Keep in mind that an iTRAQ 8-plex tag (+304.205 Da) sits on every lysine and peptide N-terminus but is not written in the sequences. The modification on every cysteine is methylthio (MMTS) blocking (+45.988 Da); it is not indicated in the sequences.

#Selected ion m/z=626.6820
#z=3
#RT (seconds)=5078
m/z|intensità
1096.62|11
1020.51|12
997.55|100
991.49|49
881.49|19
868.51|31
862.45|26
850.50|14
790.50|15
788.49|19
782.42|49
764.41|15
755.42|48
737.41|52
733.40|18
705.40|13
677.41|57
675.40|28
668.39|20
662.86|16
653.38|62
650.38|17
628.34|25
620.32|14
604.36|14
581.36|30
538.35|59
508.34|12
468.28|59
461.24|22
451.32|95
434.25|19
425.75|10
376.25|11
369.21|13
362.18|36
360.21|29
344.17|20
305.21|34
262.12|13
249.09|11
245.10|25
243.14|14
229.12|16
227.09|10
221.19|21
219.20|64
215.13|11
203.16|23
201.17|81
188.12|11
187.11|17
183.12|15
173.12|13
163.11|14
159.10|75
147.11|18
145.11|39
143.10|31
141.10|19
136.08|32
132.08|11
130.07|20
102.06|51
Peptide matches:
* YLSSLEVEDSK, probability 99%
Modified residues: only the fixed ones | Molecular formula: C69[13C]14H136N18[15N]2O28 | Theoretical neutral mass: 1877.0243 Da | Intensity explained: 40% | Bonds covered: 10 of 10 | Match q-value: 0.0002 | Precursor neutral mass: 1877.024 Da
Fragment assignments:
451.32: y1
538.35: y2
653.38: y3
782.42: y4
881.49: y5
468.28: b1
581.36: b2
668.39: b3
755.42: b4
868.51: b5
997.55: b6
1096.62: b7
764.41: y4-H2O
650.38: b3-H2O
737.41: b4-H2O
850.50: b5-H2O
136.08: immonium Y
305.21: intact tag

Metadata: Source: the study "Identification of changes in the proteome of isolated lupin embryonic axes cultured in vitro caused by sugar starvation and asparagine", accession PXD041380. The study's record names Lupinus albus and Lupinus mutabilis. Experimental condition: material: embryonic axes; time: 96 h in vitro culture; medium: Heller medium. Digestion of the proteins employed trypsin. Source instrument: Q Exactive.